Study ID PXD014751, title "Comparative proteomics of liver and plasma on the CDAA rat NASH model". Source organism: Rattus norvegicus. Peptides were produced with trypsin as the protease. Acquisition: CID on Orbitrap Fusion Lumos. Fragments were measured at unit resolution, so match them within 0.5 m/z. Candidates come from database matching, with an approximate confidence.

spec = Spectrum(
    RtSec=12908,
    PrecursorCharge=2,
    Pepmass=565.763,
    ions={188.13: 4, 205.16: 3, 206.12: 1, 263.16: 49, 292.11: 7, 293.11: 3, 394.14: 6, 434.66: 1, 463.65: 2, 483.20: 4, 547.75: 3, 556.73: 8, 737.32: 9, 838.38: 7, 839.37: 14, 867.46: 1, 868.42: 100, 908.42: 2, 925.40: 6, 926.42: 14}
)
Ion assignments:
263.16 → y2
394.14 → y3
737.32 → b4
868.42 → b5
556.73 → precursor-H2O++
Peptide candidates:
1. (tmt)-C(cam)EAFMPF [weak, 55%]